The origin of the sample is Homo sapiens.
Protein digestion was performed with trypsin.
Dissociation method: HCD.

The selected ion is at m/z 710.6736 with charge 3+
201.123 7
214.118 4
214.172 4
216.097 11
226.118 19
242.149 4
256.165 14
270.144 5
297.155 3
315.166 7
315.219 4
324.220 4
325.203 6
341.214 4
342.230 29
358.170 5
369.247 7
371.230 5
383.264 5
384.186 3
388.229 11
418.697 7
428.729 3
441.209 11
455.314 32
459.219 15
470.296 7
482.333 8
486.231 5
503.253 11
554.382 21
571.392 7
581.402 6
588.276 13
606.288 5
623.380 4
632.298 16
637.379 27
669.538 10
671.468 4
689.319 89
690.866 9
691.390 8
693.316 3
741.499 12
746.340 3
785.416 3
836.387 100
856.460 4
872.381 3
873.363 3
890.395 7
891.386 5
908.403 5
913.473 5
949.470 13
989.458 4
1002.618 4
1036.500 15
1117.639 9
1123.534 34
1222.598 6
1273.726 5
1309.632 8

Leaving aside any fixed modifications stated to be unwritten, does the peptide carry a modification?
Yes. What should be reported: carbamylation on the N-terminus.

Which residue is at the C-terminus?
That is arginine (R).

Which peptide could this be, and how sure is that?
[Carbamyl]-TVNTFSQSVSSLFGEDNVR
Confidence: high, 99%

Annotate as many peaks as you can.
y7 (836.387); y6 (689.319); y10 (1123.534); b2-H2O (226.118); y5 (632.298); b4 (459.219); y9 (1036.500); b5-H2O (588.276); y8 (949.470); y3 (388.229); b4-H2O (441.209); NT internal (216.097); y4 (503.253); y12 (1309.632); b8-H2O (890.395); VNT internal (315.166); SL internal (201.123); y7²⁺ (418.697); y11 (1222.598); y4-NH3 (486.231); b5 (606.288); b8 (908.403); b3 (358.170); b8-NH3 (891.386); b9-H2O (989.458); VN internal (214.118); b6 (693.316); VNT-H2O internal (297.155)

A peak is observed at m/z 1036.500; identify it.
The ion y9 gives the peak at m/z 1036.500; it corresponds to the last 9 residues (SLFGEDNVR), charge 1+.

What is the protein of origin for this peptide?
BRI3-binding protein (BRI3BP, Q8WY22), residues 49 to 67.